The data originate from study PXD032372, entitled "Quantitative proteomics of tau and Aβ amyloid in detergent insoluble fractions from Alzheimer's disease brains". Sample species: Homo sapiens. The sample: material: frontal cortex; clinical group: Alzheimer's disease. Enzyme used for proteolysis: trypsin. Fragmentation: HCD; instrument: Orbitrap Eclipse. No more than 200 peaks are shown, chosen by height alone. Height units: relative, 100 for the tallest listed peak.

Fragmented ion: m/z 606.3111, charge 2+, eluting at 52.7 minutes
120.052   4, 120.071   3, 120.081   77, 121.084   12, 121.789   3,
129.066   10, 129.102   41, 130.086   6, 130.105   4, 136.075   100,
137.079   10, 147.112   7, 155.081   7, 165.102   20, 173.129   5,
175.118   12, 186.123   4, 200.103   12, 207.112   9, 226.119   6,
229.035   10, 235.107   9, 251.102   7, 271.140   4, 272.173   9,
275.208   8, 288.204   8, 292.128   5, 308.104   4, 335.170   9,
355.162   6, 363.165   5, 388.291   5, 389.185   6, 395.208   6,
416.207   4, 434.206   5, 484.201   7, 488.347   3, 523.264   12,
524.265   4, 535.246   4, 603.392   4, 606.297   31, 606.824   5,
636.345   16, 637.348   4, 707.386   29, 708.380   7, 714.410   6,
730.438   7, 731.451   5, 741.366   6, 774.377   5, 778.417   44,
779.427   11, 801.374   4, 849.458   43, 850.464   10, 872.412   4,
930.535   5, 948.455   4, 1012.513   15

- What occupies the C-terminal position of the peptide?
  R, that is, arginine.

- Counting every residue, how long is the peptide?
  Length: 12 residues.

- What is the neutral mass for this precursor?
  M = (m/z − 1.00728) × 2 = 1210.608 Da.

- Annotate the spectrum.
  imm Y at 136.075, y7 at 778.417, y8 at 849.458, y6 at 707.386, y5 at 636.345, y9 at 1012.513, y4 at 523.264, y1 at 175.118, b3 at 200.103, y7 13C at 779.427, y8 13C at 850.464, b2 at 129.066, imm Y 13C at 137.079, internal AY-CO at 207.112, a4 at 335.170, internal AY at 235.107, y3 at 395.208, internal GAY at 292.128, b4 at 363.165, b5 at 434.206, y4 13C at 524.265, y5 13C at 637.348

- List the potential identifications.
  1. AGAYAAALQGYR	99%

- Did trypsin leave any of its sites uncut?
  Missed cleavages: none.

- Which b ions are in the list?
  b2, b3, b4 and b5.

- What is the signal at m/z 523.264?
  m/z 523.264, ion y4, the last 4 residues (QGYR), charge 1+.